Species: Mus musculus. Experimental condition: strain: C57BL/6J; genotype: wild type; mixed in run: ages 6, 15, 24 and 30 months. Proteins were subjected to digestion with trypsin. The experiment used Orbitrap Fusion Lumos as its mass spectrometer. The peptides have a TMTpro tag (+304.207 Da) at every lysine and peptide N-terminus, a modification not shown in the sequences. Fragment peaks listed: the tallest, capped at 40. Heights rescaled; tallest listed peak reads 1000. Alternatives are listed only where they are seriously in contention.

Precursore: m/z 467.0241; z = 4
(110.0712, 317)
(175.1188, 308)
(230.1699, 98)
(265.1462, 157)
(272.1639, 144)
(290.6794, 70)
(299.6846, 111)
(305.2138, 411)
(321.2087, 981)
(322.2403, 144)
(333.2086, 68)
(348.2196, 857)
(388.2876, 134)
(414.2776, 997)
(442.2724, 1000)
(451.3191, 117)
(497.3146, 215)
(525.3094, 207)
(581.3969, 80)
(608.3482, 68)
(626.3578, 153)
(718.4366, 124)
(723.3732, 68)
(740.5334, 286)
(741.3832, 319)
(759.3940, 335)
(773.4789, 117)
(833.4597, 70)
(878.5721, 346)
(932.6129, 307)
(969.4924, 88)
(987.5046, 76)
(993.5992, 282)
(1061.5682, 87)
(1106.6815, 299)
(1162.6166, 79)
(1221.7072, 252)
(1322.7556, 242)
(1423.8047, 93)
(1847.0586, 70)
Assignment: HTTDLDASKIR (prob. 99%)
PTMs: only the fixed ones
Chemical formula: C68[13C]14H139N19[15N]4O25
Precursor error: +0.5 ppm
Intensity explained: 58%
Cleavages seen: 7 of 10
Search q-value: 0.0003
Protein match: Creatine kinase U-type, mitochondrial (Ckmt1, P30275)
Protein positions: 141-151
Organism: Mus musculus
Observed mass: 1864.067 Da
Stretches of unproven order: A7-I10
Fragment matches: 175.1188 = y1, 878.5721 = y5, 993.5992 = y6, 1106.6815 = y7, 1221.7072 = y8, 1322.7556 = y9, 1423.8047 = y10, 442.2724 = b1, 272.1639 = b2^2+, 759.3940 = b4, 987.5046 = b6, 525.3094 = b2-H2O, 626.3578 = b3-H2O, 741.3832 = b4-H2O, 969.4924 = b6-H2O, 414.2776 = a1, 110.0712 = Imm-H, 305.2138 = whole tag